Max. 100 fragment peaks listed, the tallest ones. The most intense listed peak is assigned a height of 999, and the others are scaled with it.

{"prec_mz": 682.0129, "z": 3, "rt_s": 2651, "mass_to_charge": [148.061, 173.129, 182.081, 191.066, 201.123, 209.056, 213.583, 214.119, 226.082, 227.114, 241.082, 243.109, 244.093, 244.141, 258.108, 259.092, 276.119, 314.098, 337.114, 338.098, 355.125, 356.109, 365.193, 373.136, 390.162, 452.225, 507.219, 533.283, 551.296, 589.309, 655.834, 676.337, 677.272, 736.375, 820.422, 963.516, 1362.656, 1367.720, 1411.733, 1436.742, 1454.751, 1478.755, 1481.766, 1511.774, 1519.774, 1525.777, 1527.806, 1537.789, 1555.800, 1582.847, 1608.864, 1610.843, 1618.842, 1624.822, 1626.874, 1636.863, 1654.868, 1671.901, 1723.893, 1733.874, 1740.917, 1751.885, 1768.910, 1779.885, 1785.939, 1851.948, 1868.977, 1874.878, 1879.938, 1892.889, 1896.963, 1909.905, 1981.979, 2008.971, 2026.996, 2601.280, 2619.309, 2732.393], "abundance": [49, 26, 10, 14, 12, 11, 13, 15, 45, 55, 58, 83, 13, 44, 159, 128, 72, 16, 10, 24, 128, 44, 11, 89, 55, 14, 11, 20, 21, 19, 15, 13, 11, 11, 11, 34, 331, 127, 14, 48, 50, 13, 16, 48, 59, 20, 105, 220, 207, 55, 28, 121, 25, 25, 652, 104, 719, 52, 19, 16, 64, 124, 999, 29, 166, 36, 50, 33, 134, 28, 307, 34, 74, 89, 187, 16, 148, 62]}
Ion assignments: 148.061 [y1 +E]; 276.119 [y2 +Q]; 390.162 [y3 +N]; 244.141 [b2 +SR]; 589.309 [b5 +PTF]; 736.375 [b6 +F]; 963.516 [b8 +AR]; 1367.720 [b11 +KFE]; 1454.751 [b12 +S]; 1555.800 [b13 +T]; 1654.868 [b14 +V]; 1768.910 [b15 +N]; 1896.963 [b16 +Q]; 258.108 [y2-H2O]; 259.092 [y2-NH3]; 373.136 [y3-NH3]; 227.114 [b2-NH3]; 1436.742 [b12-H2O]; 1537.789 [b13-H2O]; 1636.863 [b14-H2O]; 1751.885 [b15-NH3]; 1879.938 [b16-NH3]; 1527.806 [a13]; 1626.874 [a14]; 1740.917 [a15]; 1868.977 [a16]; 676.337 [prec-NH3+++]; 173.129 [int(TV-CO)]; 201.123 [int(TV)]; 214.119 [int(VN)]; 243.109 [int(NQ)]
Best candidate: SRPTFFARKFESTVNQE
Chance of being right: 99%
Formula: C91H138N26O28
Theoretical neutral mass: 2043.0174 Da
Precursor error: -0.3 ppm
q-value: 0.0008
Protein match: Xylosyltransferase 2 (XYLT2, Q9H1B5)
Position in protein: 497-513
Neutral mass: 2043.017 Da

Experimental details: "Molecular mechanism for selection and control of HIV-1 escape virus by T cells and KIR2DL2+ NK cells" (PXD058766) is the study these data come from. Organisms in this study: Homo sapiens and Human immunodeficiency virus 1. The sample: strain: CD4.221-C*12:02; material: B lymphoblastoid cells; treatment: HIV-1 NL4-3 PolV472A infection; genotype: virus Pol V472A mutant; time: 3 days post infection; extract: HLA class I peptides (W6/32 immunoprecipitation); fraction: odd fraction pool. Protease digestion: not performed. Instrument | Q Exactive HF.